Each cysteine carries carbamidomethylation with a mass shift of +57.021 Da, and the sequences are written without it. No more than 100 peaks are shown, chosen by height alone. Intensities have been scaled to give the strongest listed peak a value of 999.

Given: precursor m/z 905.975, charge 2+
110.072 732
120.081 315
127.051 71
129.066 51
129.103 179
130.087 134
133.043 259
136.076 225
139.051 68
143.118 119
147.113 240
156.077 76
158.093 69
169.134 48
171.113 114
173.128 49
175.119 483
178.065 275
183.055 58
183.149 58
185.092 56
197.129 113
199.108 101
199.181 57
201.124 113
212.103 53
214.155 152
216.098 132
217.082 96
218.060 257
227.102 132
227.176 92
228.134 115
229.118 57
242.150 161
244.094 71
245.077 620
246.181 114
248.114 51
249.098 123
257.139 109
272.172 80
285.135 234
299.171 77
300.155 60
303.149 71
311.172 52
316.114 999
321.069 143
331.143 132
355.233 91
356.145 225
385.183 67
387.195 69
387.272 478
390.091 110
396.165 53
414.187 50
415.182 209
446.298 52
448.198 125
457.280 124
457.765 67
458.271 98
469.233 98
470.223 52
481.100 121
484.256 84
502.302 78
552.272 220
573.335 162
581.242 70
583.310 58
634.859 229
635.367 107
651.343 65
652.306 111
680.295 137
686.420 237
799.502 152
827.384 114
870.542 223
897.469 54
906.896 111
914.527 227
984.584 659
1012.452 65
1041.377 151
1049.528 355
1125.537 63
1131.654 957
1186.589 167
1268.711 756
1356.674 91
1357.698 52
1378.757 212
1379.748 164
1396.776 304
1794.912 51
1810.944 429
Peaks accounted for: y1 at 175.12, y3 at 387.27, y4 at 502.30, y5 at 573.34, y6 at 686.42, y7 at 799.50, y8 at 870.54, y9 at 984.58, y10 at 1131.65, y11 at 1268.71, y11(2+) at 634.86, y12 at 1396.78, b2 at 245.08, b3 at 316.11, b4 at 415.18, b6 at 680.30, b9 at 1012.45, b10 at 1125.54, y1-NH3 at 158.09, y12-H2O at 1378.76, a2 at 217.08, a6 at 652.31, parent-NH3(2+) at 897.47, parent at 1810.94, int(AV-CO) at 143.12, int(AV) at 171.11, int(LL-CO) at 199.18, int(DL-CO) at 201.12, int(LL) at 227.18, int(VQ) at 228.13, int(DL) at 229.12, int(HF-CO) at 257.14, int(HF) at 285.14, int(AVQ) at 299.17, int(EAV) at 300.16, H immonium at 110.07, F immonium at 120.08
Leading candidate: DEAVQHFNALLADLVR
Confidence in the match: 99%
Other candidates: nothing close
Mods: none
Molecular formula: C80H127N23O25
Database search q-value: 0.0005
Observed mass: 1809.935 Da

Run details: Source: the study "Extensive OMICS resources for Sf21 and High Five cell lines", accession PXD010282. The study covers Spodoptera frugiperda and Trichoplusia ni. Experimental condition: strain: Sf21; material: cells; extract: tryptic peptides, high pH reversed-phase prefractionated; method: MaxQuant Andromeda peak list, HCD FTMS. The proteins were cleaved with trypsin. Processing: isotope clusters collapsed and converted to charge 1; other peaks left as measured.